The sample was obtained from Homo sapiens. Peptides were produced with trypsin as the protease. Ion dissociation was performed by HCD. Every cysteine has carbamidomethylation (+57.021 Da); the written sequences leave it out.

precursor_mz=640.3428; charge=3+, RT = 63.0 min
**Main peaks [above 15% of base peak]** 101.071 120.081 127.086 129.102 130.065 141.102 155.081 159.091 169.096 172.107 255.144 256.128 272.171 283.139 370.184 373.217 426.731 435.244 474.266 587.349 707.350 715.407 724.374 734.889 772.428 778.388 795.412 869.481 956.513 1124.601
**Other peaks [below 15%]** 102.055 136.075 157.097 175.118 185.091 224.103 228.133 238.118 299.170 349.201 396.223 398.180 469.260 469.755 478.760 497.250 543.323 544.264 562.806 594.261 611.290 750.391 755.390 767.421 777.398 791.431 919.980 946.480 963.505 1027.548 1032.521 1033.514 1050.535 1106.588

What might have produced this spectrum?
GPGWVNLAPASPGQLTTPR
Conf.: 99%

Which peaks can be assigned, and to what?
y1 (175.12) | y2 (272.17) | y3 (373.22) | y4 (474.27) | y5 (587.35) | y6 (715.41) | y7 (772.43) | y8 (869.48) | y8^2+ (435.24) | y9 (956.51) | y9^2+ (478.76) | y10 (1027.55) | y11 (1124.60) | y11^2+ (562.81) | b2 (155.08) | b4 (398.18) | b5 (497.25) | b6 (611.29) | b7 (724.37) | b8 (795.41) | b10 (963.51) | b11 (1050.54) | y2-NH3 (255.14) | y6-H2O^2+ (349.20) | y8-NH3^2+ (426.73) | y9-H2O^2+ (469.76) | y11-H2O (1106.59) | b6-NH3 (594.26) | b7-NH3 (707.35) | b8-H2O (777.40) | b8-NH3 (778.39) | b10-NH3 (946.48) | b11-H2O (1032.52) | b11-NH3 (1033.51) | a2 (127.09) | a4 (370.18) | a8 (767.42) | int. AP-CO (141.10) | int. SP-CO (157.10) | int. AP (169.10) | int. SP (185.09) | int. NL (228.13) | int. PAS-H2O (238.12) | int. PAS (256.13) | int. PGQ (283.14) | int. NLA (299.17) | int. NLAP (396.22) | Q immonium (101.07) | W immonium (159.09)